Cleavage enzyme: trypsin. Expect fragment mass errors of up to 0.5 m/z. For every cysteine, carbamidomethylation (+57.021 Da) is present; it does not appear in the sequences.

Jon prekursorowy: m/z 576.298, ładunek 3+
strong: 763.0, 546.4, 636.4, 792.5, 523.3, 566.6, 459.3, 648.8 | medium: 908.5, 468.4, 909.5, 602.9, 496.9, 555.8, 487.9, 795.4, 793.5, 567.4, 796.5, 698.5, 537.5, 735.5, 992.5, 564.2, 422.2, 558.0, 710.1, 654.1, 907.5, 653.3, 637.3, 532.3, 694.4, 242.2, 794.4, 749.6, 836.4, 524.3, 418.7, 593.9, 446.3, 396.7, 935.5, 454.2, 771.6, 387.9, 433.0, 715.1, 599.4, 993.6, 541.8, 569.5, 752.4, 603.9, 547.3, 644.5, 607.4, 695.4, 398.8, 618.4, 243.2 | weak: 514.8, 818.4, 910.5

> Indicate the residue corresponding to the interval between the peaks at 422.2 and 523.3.
The distance between the peaks is 101.1, which fits the residue mass of threonine (T), 101.0.

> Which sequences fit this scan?
TQAHPEATVGVLTMSGK [99%]

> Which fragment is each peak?
546.4  b11++
636.4  y6+
792.5  y8+
523.3  y5+
459.3  b9-H2O++
468.4  b9++
602.9  b12++
496.9  y10++ or b10++
487.9  b10-H2O++ or y10-H2O++
793.5  y8+ isotope
735.5  y7+
992.5  y10+ or b10+
422.2  y4+
710.1  b14-H2O++
653.3  b13++
637.3  y6+ isotope
532.3  y11++
749.6  y15++
836.4  b8+
524.3  y5+ isotope
418.7  b8++
593.9  b12-H2O++
446.3  y9++
396.7  y8++
935.5  b9+
644.5  b13-H2O++
618.4  y6-H2O+
818.4  b8-H2O+